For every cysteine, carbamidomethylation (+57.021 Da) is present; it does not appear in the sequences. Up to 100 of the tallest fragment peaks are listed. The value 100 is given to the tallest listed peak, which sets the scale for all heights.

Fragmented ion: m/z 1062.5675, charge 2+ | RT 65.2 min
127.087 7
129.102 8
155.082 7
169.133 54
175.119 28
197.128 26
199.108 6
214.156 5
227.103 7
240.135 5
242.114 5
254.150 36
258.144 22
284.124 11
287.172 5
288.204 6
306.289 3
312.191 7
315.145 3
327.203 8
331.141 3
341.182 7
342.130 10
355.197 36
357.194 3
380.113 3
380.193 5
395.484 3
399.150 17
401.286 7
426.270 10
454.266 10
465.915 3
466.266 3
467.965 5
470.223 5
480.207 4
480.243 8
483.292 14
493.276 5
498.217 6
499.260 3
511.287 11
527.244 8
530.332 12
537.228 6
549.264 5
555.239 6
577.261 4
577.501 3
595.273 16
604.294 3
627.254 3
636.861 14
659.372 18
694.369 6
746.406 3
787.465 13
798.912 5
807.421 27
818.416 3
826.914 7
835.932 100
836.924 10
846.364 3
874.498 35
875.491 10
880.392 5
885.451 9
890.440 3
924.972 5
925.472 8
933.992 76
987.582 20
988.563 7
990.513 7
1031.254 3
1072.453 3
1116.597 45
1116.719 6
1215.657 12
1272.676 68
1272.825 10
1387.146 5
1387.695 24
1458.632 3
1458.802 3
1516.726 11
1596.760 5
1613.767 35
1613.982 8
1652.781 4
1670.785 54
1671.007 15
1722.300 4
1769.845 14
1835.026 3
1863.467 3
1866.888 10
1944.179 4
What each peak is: 175.119 [y1], 288.204 [y2], 401.286 [y3], 530.332 [y4], 659.372 [y5], 787.465 [y6], 874.498 [y7], 987.582 [y8], 636.861 [y11++], 694.369 [y12++], 807.421 [y14++], 835.932 [y15++], 933.992 [y17++], 258.144 [b3], 355.197 [b4], 454.266 [b5], 511.287 [b6], 798.912 [y14-NH3++], 925.472 [y17-NH3++], 240.135 [b3-H2O], 493.276 [b6-H2O], 327.203 [a4], 426.270 [a5], 483.292 [a6], 254.150 [int PVG], 284.124 [int GPE], 342.130 [int PEN(deam)], 399.150 [int GPEN(deam)], 480.243 [int PVGPE], 498.217 [int PEN(deam)GV], 595.273 [int PVGPEN(deam)]
Sequence: SGLPVGPEN(deam)GVELSKEELIR
Estimated probability: 0.99
Elemental formula: C92H154N24O33; Matched intensity: 48%; Cleavages seen: 14 of 19; Protein match: Signal recognition particle receptor subunit alpha (SRPRA, P08240); Protein positions: 192-211; Precursor neutral mass: 2123.120 Da

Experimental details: Organism: Homo sapiens. The sample: clinical group: histologically normal; time: adult; material: CD8+ T cells; extract: basic reversed-phase peptide fractionation; method: basic reversed-phase fractionation, LTQ Orbitrap Elite; fraction: 04. For digestion, trypsin was used. Peptide fragmentation: HCD.